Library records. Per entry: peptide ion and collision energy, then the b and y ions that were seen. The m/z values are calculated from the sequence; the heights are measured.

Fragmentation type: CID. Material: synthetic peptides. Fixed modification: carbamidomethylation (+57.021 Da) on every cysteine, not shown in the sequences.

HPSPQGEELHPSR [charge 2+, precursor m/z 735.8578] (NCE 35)
235.119: 35 = b2
322.151: 3 = b3
359.204: 13 = y3
367.167: 2 = b7²⁺
419.204: 1 = b4
462.730: 1 = y8²⁺
488.230: 1 = b9²⁺
496.263: 8 = y4
526.760: 2 = y9²⁺
547.262: 2 = b5
556.760: 4 = b10²⁺
575.286: 23 = y10²⁺
604.284: 1 = b6
609.347: 14 = y5
618.802: 44 = y11²⁺
667.328: 100 = y12²⁺
738.389: 1 = y6
862.369: 3 = b8
867.432: 3 = y7
924.453: 10 = y8
975.453: 8 = b9
1052.512: 3 = y9
1112.512: 7 = b10
1149.565: 57 = y10
1209.565: 1 = b11
1236.597: 70 = y11
1333.650: 4 = y12

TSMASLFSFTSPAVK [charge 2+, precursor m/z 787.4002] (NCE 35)
246.181: 2 = y2
317.218: 2 = y3
320.127: 2 = b3
375.213: 1 = y7²⁺
391.165: 4 = b4
414.271: 58 = y4
478.197: 2 = b5
492.263: 1 = y9²⁺
501.303: 48 = y5
591.281: 14 = b6
592.322: 3 = y11²⁺
602.351: 38 = y6
627.840: 1 = y12²⁺
693.360: 10 = y13²⁺
738.349: 16 = b7
749.419: 38 = y7
825.381: 7 = b8
836.451: 77 = y8
972.450: 9 = b9
983.520: 100 = y9
1073.497: 20 = b10
1096.604: 19 = y10
1160.529: 23 = b11
1183.636: 23 = y11
1254.673: 9 = y12
1257.582: 1 = b12
1328.619: 2 = b13
1385.713: 2 = y13
1427.688: 14 = b14

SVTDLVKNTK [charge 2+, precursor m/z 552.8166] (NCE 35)
187.108: 10 = b2
248.160: 3 = y2
288.155: 4 = b3
295.187: 1 = y5²⁺
351.729: 6 = y6²⁺
362.203: 14 = y3
372.219: 1 = b7²⁺
403.182: 7 = b4
409.243: 5 = y7²⁺
429.240: 3 = b8²⁺
459.766: 100 = y8²⁺
490.298: 22 = y4
509.301: 7 = y9²⁺
516.266: 7 = b5
589.367: 25 = y5
615.335: 5 = b6
702.451: 20 = y6
743.430: 1 = b7
817.478: 17 = y7
857.473: 3 = b8
918.525: 43 = y8
958.520: 5 = b9
1017.594: 1 = y9

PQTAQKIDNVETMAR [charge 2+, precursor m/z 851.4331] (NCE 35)
246.156: 2 = y2
327.166: 11 = b3
377.197: 4 = y3
384.224: 1 = b7²⁺
398.203: 9 = b4
478.244: 25 = y4
526.262: 18 = b5
588.806: 9 = y10²⁺
607.287: 22 = y5
612.815: 1 = b11²⁺
652.835: 2 = y11²⁺
654.357: 24 = b6
663.338: 1 = b12²⁺
688.354: 8 = y12²⁺
706.355: 13 = y6
738.877: 76 = y13²⁺
764.377: 1 = b14²⁺
767.441: 18 = b7
802.907: 20 = y14²⁺
820.398: 88 = y7
882.468: 36 = b8
935.425: 90 = y8
996.511: 4 = b9
1048.509: 100 = y9
1095.579: 12 = b10
1176.604: 61 = y10
1224.622: 14 = b11
1304.663: 24 = y11
1325.670: 4 = b12
1375.700: 17 = y12
1456.710: 2 = b13
1476.748: 19 = y13
1527.747: 5 = b14
1604.806: 1 = y14

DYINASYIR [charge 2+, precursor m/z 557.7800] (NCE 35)
175.119: 6 = y1
279.098: 53 = b2
288.203: 12 = y2
305.171: 1 = y5²⁺
362.193: 1 = y6²⁺
392.182: 32 = b3
418.735: 21 = y7²⁺
451.266: 19 = y3
500.267: 2 = y8²⁺
506.225: 12 = b4
538.298: 50 = y4
577.262: 23 = b5
609.336: 28 = y5
664.294: 9 = b6
723.378: 100 = y6
827.357: 7 = b7
836.462: 69 = y7
940.441: 11 = b8
999.526: 1 = y8